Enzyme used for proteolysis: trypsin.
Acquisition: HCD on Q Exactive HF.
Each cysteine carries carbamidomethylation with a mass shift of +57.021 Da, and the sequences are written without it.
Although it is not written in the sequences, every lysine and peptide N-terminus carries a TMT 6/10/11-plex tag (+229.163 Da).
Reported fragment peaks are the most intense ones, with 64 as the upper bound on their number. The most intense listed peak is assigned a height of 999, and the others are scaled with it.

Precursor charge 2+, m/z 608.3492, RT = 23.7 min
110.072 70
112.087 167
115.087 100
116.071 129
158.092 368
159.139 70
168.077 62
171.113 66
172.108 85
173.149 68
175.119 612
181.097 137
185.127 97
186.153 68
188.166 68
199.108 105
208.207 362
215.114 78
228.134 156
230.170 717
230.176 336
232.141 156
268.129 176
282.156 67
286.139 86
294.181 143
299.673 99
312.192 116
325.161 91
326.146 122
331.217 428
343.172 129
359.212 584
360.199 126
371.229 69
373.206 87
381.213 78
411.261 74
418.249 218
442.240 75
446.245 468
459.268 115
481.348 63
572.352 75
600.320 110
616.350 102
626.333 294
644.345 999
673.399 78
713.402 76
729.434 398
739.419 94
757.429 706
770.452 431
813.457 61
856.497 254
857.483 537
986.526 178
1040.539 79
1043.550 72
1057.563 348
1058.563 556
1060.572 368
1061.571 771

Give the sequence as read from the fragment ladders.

For precursor m/z 608.3492 and charge 2+: neutral mass 1214.684 Da.

For the y series, read from the C-terminus and start from water plus a proton (19.018):
y1 175.119: +156.101 = R
y2 232.141: +57.022 = G
y3 360.199: +128.058 = Q
y4 459.268: +99.069 = V
y5 572.352: +113.084 = L/I
y6 673.399: +101.047 = T
y7 770.452: +97.053 = P
y8 857.483: +87.031 = S
How far from the last y ion to MH+? 358.21 = E with the terminal +229.16

Stepping through the b ions from the N-terminus, beginning from a proton (1.007):
b1 359.212: +358.205 = E with the terminal +229.16
b2 446.245: +87.033 = S
b4 644.345: +198.100 = a gap that may be P + T (this step gives no order)
b5 757.429: +113.084 = L/I
b6 856.497: +99.068 = V
Delta mass, final b ion to full peptide (MH+ minus water): 341.18 = residues not identified by this step

We match the spectrum to ESPTIVQGR, calculated mass 1214.682 Da. The ladders do not distinguish L from I.

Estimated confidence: firm, 99%
Ions assigned:
| m/z | ion |
|---|---|
| 112.087 | imm R-NH3 |
| 158.092 | y1-NH3 |
| 171.113 | PT-CO internal |
| 175.119 | y1 |
| 181.097 | PT-H2O internal |
| 199.108 | PT internal |
| 215.114 | y2-NH3 |
| 228.134 | VQ internal |
| 230.170 | whole tag |
| 232.141 | y2 |
| 268.129 | SPT-H2O internal |
| 286.139 | SPT internal |
| 294.181 | PTI-H2O internal |
| 312.192 | PTI internal |
| 331.217 | a1 |
| 343.172 | y3-NH3 |
| 359.212 | b1 |
| 360.199 | y3 |
| 411.261 | PTIV internal |
| 418.249 | a2 |
| 442.240 | y4-NH3 |
| 446.245 | b2 |
| 459.268 | y4 |
| 572.352 | y5 |
| 616.350 | a4 |
| 626.333 | b4-H2O |
| 644.345 | b4 |
| 673.399 | y6 |
| 729.434 | a5 |
| 739.419 | b5-H2O |
| 757.429 | b5 |
| 770.452 | y7 |
| 856.497 | b6 |
| 857.483 | y8 |